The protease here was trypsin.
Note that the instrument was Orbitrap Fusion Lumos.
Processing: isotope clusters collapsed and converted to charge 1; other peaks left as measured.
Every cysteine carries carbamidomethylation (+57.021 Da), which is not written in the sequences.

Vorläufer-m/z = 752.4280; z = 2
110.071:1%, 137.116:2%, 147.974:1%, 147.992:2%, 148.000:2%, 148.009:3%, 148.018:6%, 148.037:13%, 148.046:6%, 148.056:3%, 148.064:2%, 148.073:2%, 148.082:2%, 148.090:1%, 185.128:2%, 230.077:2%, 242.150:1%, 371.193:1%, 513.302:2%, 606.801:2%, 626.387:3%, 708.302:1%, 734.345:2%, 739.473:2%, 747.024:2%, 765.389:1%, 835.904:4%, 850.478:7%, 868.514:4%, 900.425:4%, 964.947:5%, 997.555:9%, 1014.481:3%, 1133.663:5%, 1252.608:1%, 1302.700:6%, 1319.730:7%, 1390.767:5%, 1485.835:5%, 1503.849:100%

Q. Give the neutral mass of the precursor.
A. The neutral mass is 1502.841 Da, from (m/z − 1.00728) × 2.

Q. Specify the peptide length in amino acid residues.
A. 13 amino acid residues.

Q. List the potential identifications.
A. LAGEK[Label:13C(6)15N(2)]EELLSQIR[Label:13C(6)15N(4)] (99%)

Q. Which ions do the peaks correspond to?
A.
  1503.849 prec
  997.555 y8
  1319.730 b12
  1302.700 b12-NH3
  1133.663 y9
  1390.767 y12
  868.514 y7
  626.387 y5
  513.302 y4
  185.128 b2
  739.473 y6
  242.150 b3
  371.193 b4
  765.389 b7

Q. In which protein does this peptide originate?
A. Leucine-rich repeat flightless-interacting protein 2 (LRRFIP2, Q9Y608), residues 573 to 585.

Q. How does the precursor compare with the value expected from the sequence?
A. -0.6 ppm, based on a calculated m/z of 752.4284.

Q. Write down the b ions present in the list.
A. b2, b3, b4, b7 and b12.

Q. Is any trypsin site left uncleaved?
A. Count: 0.